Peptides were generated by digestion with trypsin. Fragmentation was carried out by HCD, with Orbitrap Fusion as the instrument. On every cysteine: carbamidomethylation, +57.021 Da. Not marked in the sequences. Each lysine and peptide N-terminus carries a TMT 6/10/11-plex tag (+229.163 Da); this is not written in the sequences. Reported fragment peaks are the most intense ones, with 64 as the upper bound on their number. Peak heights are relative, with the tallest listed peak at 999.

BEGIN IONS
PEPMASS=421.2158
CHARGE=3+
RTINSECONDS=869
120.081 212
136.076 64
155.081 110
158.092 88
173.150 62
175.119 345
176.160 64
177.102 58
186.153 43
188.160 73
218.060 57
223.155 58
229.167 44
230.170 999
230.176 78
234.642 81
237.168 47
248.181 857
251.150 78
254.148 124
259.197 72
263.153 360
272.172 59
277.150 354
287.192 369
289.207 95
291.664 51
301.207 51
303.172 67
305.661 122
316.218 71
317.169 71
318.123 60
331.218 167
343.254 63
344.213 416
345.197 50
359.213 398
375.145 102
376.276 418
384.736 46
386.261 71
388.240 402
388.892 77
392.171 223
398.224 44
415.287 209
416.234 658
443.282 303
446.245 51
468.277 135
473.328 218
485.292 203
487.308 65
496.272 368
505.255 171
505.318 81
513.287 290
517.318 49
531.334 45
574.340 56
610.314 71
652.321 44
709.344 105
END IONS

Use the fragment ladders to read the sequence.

The precursor has m/z 421.2158 and charge 3+, which gives a neutral mass of 1260.626 Da.

y series, reading in from the C-terminus, initial value water plus a proton (19.018):
y1 175.119: +156.101 = R
y3 392.171: +217.052 = possibly C(+57.02) + G (order not shown)
y4 505.255: +113.084 = L/I
y5 652.321: +147.066 = F
y6 709.344: +57.023 = G
Difference between MH+ and the last y ion: 552.29 = possibly H + W, after taking off the terminal +229.16 (order not shown)

b fragments, read from the N-terminus, starting with one proton (1.007):
b1 287.192: +286.185 = G with the terminal +229.16
b2 416.234: +129.042 = E
b4 610.314: +194.080 = possibly G + H (order not shown)

The complement of y 709.344 lies 137.06 from b 416.234: H

What the steps support is GEHGFL{217.052}R; they leave the rest open. I and L are not distinguished.

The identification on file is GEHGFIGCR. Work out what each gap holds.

217.052 Da is GC[Carbamidomethyl], whose residues add up to 217.052.
Peptide mass: 1260.624 Da (calculated).

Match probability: 99%
Fragment assignments: 230.170 (cleaved tag); 416.234 (b2); 388.240 (a2); 287.192 (b1); 277.150 (b3(2+)); 175.119 (y1); 392.171 (y3); 120.081 (F immonium); 505.255 (y4); 305.661 (b4(2+)); 709.344 (y6); 375.145 (y3-NH3); 158.092 (y1-NH3); 259.197 (a1); 610.314 (b4); 318.123 (y2-NH3); 652.321 (y5); 398.224 (b2-H2O)